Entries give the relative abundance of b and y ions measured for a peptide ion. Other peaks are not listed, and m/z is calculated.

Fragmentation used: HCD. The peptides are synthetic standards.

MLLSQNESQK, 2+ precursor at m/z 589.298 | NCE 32
147.113   7 (y1)
245.132   100 (b2)
275.171   5 (y2)
358.216   11 (b3)
362.203   23 (y3)
367.177   2 (y6 2+)
410.693   2 (y7 2+)
445.248   2 (b4)
467.235   5 (y8 2+)
491.246   9 (y4)
605.289   20 (y5)
733.348   13 (y6)
820.380   78 (y7)
933.464   69 (y8)
1046.548   10 (y9)

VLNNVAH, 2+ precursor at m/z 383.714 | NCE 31
156.077   100 (y1)
213.160   16 (b2)
227.114   86 (y2)
326.182   15 (y3)
440.225   11 (y4)
554.268   34 (y5)
667.352   16 (y6)

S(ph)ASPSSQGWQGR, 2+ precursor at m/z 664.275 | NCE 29
175.119   2 (y1)
232.140   9 (y2)
239.043   8 (b2)
326.075   9 (b3)
360.199   7 (y3)
409.699   1 (y7 2+)
453.215   1 (y8 2+)
501.741   100 (y9 2+)
545.257   18 (y10 2+)
546.278   5 (y4)
603.300   20 (y5)
731.358   10 (y6)
818.390   17 (y7)
905.422   15 (y8)
1002.475   49 (y9)
1089.507   1 (y10)

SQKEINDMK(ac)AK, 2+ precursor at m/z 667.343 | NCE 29
147.113   13 (y1)
216.098   49 (b2)
218.150   17 (y2)
344.193   9 (b3)
388.255   14 (y3)
473.235   33 (b4)
519.296   23 (y4)
558.771   1 (b9 2+)
559.797   100 (y9 2+)
586.320   13 (b5)
623.827   5 (y10 2+)
634.323   10 (y5)
700.362   1 (b6)
748.366   49 (y6)
815.389   8 (b7)
861.450   63 (y7)
946.430   5 (b8)
990.492   90 (y8)
1116.535   4 (b9)
1118.587   55 (y9)
1187.573   4 (b10)

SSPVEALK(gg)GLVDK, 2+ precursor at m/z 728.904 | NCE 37
147.113   31 (y1)
175.071   10 (b2)
262.140   48 (y2)
272.124   10 (b3)
361.208   22 (y3)
371.193   8 (b4)
474.292   14 (y4)
531.314   83 (y5)
571.272   4 (b6)
641.872   20 (y11 2+)
685.388   4 (y12 2+)
773.452   60 (y6)
886.536   42 (y7)
957.573   63 (y8)
1086.615   100 (y9)
1185.684   35 (y10)
1282.737   13 (y11)

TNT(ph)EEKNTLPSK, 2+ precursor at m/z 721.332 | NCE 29
147.113   11 (y1)
216.098   8 (b2)
234.145   11 (y2)
331.198   100 (y3)
397.112   4 (b3)
444.282   6 (y4)
526.154   2 (b4)
545.329   3 (y5)
655.197   4 (b5)
659.372   9 (y6)
787.467   12 (y7)
916.510   10 (y8)
998.383   3 (b8)
1045.552   8 (y9)
1111.467   13 (b9)
1226.566   3 (y10)

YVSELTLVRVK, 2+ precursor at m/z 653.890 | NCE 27
147.113   5 (y1)
246.181   4 (y2)
263.139   43 (b2)
350.171   10 (b3)
402.282   15 (y3)
414.787   4 (y7 2+)
479.214   10 (b4)
479.308   4 (y8 2+)
501.351   17 (y4)
522.824   55 (y9 2+)
531.303   3 (b9 2+)
572.358   15 (y10 2+)
592.298   6 (b5)
614.435   19 (y5)
693.345   3 (b6)
715.482   55 (y6)
806.429   2 (b7)
828.567   30 (y7)
957.609   13 (y8)
1044.641   100 (y9)
1061.599   5 (b9)
1143.710   3 (y10)
1160.667   5 (b10)

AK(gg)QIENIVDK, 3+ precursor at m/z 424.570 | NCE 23
147.113   14 (y1)
221.624   6 (b3 2+)
237.650   4 (y4 2+)
262.140   28 (y2)
278.166   3 (b4 2+)
294.671   6 (y5 2+)
314.182   22 (b2)
342.687   15 (b5 2+)
359.193   3 (y6 2+)
361.208   83 (y3)
399.709   11 (b6 2+)
415.735   6 (y7 2+)
442.241   73 (b3)
456.251   4 (b7 2+)
474.292   29 (y4)
479.764   2 (y8 2+)
555.325   51 (b4)
588.335   100 (y5)
600.833   4 (y9 2+)
684.367   15 (b5)
717.378   48 (y6)
798.410   28 (b6)
830.462   9 (y7)
911.495   2 (b7)

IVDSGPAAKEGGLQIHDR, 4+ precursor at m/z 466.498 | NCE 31
175.119   55 (y1)
213.160   52 (b2)
214.106   23 (y3 2+)
270.648   18 (y4 2+)
290.146   22 (y2)
334.677   11 (y5 2+)
391.219   6 (y6 2+)
427.205   100 (y3)
448.241   14 (y8 2+)
464.585   89 (y13 3+)
472.240   6 (b5)
483.592   73 (y14 3+)
512.602   43 (y15 3+)
512.762   16 (y9 2+)
513.267   26 (b11 2+)
540.289   100 (y4)
550.945   49 (y16 3+)
576.810   47 (y10 2+)
583.967   10 (y17 3+)
598.320   6 (b13 2+)
612.328   54 (y11 2+)
647.847   55 (y12 2+)
668.347   60 (y5)
696.373   85 (y13 2+)
724.884   72 (y14 2+)
768.400   53 (y15 2+)
781.432   10 (y6)
825.913   45 (y16 2+)
838.453   11 (y7)
839.462   6 (b9)
895.474   37 (y8)
1024.517   44 (y9)
1025.526   23 (b11)
1152.612   15 (y10)

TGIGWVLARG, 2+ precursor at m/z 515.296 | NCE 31
159.076   11 (b2)
232.140   3 (y2)
272.160   7 (b3)
303.178   9 (y3)
329.182   7 (b4)
351.208   4 (y6 2+)
416.262   27 (y4)
436.261   2 (y8 2+)
515.261   15 (b5)
614.330   2 (b6)
701.409   29 (y6)
758.431   100 (y7)
871.515   7 (y8)
928.536   5 (y9)

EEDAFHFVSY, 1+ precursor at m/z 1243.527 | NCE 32
259.092   3 (b2)
269.113   5 (y2)
374.119   10 (b3)
445.157   20 (b4)
515.250   1 (y4)
592.225   18 (b5)
652.309   22 (y5)
729.284   100 (b6)
799.377   2 (y6)
870.414   1 (y7)
876.352   67 (b7)
975.421   20 (b8)
1062.453   5 (b9)

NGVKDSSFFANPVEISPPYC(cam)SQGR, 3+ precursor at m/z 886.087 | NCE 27
172.072   1 (b2)
175.119   2 (y1)
271.140   5 (b3)
434.193   6 (y7 2+)
447.231   2 (y4)
482.719   50 (y8 2+)
491.735   5 (b9 2+)
526.235   3 (y9 2+)
527.254   7 (b10 2+)
584.275   15 (b11 2+)
601.294   1 (b6)
607.262   2 (y5)
632.801   10 (b12 2+)
682.336   7 (b13 2+)
688.326   2 (b7)
745.359   7 (y13 2+)
746.857   12 (b14 2+)
770.325   2 (y6)
802.380   2 (y14 2+)
803.399   3 (b15 2+)
835.394   9 (b8)
837.899   1 (y15 2+)
846.915   6 (b16 2+)
867.378   12 (y7)
964.431   100 (y8)
982.463   6 (b9)
1051.463   44 (y9)
1053.500   15 (b10)
1164.547   16 (y10)
1167.543   33 (b11)
1293.589   18 (y11)
1363.664   3 (b13)
1392.658   3 (y12)
1489.710   4 (y13)
1492.707   2 (b14)
1605.791   2 (b15)
1692.823   3 (b16)

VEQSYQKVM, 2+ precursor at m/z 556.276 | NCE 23
150.058   95 (y1)
229.118   100 (b2)
249.127   32 (y2)
357.177   42 (b3)
377.222   34 (y3)
432.217   61 (b7 2+)
442.221   82 (y7 2+)
444.209   16 (b4)
481.751   79 (b8 2+)
505.280   26 (y4)
506.742   15 (y8 2+)
607.272   13 (b5)
668.344   27 (y5)
735.331   37 (b6)
755.376   78 (y6)
863.426   72 (b7)
883.434   93 (y7)
962.494   100 (b8)
1012.477   18 (y8)

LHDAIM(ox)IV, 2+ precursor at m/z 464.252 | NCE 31
118.086   20 (y1)
231.170   17 (y2)
251.150   16 (b2)
275.653   2 (b5 2+)
349.171   16 (b6 2+)
366.177   13 (b3)
378.206   2 (y3)
437.214   39 (b4)
550.298   100 (b5)
697.334   64 (b6)
810.418   9 (b7)